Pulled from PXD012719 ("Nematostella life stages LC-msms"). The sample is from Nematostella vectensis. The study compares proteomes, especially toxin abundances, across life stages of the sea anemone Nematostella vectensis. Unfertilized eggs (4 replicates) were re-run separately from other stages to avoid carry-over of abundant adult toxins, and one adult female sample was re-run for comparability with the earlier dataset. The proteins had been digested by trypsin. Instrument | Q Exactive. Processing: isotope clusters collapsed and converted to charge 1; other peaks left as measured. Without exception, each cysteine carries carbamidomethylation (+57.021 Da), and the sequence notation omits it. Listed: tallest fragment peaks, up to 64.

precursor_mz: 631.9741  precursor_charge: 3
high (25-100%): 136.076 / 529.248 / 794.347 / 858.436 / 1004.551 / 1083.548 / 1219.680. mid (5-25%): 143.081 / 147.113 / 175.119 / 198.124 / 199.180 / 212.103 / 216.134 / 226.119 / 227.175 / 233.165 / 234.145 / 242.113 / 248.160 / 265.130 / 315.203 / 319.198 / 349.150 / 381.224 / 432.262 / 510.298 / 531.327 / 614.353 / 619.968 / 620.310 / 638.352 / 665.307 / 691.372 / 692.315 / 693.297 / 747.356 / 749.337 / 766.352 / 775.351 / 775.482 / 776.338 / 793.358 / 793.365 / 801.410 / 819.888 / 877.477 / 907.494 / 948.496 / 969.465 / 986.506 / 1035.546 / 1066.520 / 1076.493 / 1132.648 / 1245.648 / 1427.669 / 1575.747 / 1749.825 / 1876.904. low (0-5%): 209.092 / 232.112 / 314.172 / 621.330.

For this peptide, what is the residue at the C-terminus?
Lysine, i.e. K.

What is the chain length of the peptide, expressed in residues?
It has 16 residues.

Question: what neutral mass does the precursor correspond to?
1892.900 Da, from (m/z − 1.00728) × 3.

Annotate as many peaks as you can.
147.11 [y1], 234.15 [y2], 510.30 [y4], 638.35 [y5], 801.41 [y6], 858.44 [y7], 1083.55 [y9], 226.12 [b2], 216.13 [y2-H2O], 621.33 [y5-NH3], 969.47 [y8-NH3], 1066.52 [y9-NH3], 209.09 [b2-NH3], 529.25 [b5-H2O], 265.13 [b5-H2O²⁺], 692.32 [b6-H2O], 693.30 [b6-NH3], 793.37 [b7-H2O], 794.35 [b7-NH3], 198.12 [a2], 349.15 [int. QGY], 136.08 [Imm-Y]

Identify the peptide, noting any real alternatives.
* QPSPHYTPQGYQYLSK, 99%

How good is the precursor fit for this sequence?
With a calculated m/z of 631.9758, the error comes to -2.8 ppm.

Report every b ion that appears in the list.
b2.